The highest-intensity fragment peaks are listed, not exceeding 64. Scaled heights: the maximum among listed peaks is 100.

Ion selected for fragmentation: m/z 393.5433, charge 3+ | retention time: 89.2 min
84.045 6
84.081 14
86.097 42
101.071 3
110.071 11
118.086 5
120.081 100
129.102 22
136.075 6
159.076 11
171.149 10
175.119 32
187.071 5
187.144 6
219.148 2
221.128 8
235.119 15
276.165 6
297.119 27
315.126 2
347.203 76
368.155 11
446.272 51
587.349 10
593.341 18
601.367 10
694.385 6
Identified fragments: 175.119 -> y1; 276.165 -> y2; 347.203 -> y3; 446.272 -> y4; 593.341 -> y5; 694.385 -> y6; 187.071 -> b2; 315.126 -> b3; 297.119 -> b3-H2O; 368.155 -> b4-H2O; 159.076 -> a2; 84.045 -> imm E-H2O; 101.071 -> imm Q; 120.081 -> imm F
Top candidate: EGQAVTFVATR
Est. probability: 99%
Next best: n/a
Modified residues: none; Precursor error: -0.9 ppm; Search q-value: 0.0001; Observed mass: 1177.608 Da

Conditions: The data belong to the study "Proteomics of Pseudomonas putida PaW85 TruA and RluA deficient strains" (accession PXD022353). Sample: Pseudomonas putida KT2440. Sample details: strain: PaW85 (KT2440 isogenic); material: whole cells; genotype: truA deletion; medium: M9 glucose + casamino acids; time: mid-log phase. Digestion enzyme: trypsin. Instrument | LTQ Orbitrap XL.